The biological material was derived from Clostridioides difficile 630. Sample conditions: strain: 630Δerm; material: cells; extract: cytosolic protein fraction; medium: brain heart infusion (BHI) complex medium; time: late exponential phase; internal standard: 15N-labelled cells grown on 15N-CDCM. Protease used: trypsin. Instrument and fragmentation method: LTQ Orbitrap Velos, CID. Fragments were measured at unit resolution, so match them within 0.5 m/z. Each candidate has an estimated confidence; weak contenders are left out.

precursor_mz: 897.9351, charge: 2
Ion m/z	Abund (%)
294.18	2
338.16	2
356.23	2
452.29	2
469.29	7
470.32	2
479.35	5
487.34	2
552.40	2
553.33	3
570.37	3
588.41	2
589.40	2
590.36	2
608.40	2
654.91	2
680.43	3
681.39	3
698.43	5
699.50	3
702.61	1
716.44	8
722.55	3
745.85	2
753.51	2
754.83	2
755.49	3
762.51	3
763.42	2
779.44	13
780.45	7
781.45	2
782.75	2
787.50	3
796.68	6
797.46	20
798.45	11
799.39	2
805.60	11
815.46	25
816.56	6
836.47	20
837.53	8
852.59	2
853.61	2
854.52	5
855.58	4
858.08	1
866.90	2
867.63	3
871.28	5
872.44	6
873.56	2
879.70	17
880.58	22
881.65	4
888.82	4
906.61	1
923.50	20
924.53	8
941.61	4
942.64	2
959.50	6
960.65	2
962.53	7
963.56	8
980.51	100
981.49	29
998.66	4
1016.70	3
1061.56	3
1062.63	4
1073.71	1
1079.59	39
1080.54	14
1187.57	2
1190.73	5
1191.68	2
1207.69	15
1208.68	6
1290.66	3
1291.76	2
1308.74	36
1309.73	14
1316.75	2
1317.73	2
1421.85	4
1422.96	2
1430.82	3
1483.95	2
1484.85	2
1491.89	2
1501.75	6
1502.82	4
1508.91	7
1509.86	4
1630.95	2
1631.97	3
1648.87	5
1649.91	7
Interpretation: NATSITQVGSGGNENAFK [99%]
Elemental formula: C74H119N23O29 | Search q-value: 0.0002 | From protein: Cell wall-binding protein cwp14 (cwp14, Q183H0) | Protein positions: 308-325 | Residues the ladder does not order: N1-A2
Marked peaks: 980.51: y10; 1079.59: y11; 1308.74: y13; 981.49: y10+i; 815.46: b8; 923.50: y9; 836.47: y8; 797.46: b8-H2O; 1207.69: y12; 1080.54: y11+i; 1309.73: y13+i; 779.44: y7; 805.60: y16(2+); 837.53: y8+i; 716.44: b7; 963.56: y10-NH3; 924.53: y9+i; 780.45: y7+i; 1649.91: b17+i; 1508.91: y15; 962.53: y10-H2O; 469.29: b5-H2O; 872.44: b9; 959.50: b10; 1208.68: y12+i; 1501.75: b16; 816.56: b8+i; 1648.87: b17; 698.43: b7-H2O; 854.52: b9-H2O; 479.35: y4; 941.61: b10-H2O; 1509.86: y15+i; 1502.82: b16+i; 1421.85: y14; 998.66: b11-H2O; 1062.63: y11-NH3; 1016.70: b11; 1430.82: b15; 722.55: y6; 570.37: b6-H2O; 787.50: a8; 1061.56: y11-H2O; 1290.66: y13-H2O; 762.51: y7-NH3; 1316.75: b14; 588.41: b6; 608.40: y5; 487.34: b5; 960.65: b10+i; 1484.85: b16-NH3; 1317.73: b14+i; 873.56: b9+i; 356.23: b4-H2O; 1422.96: y14+i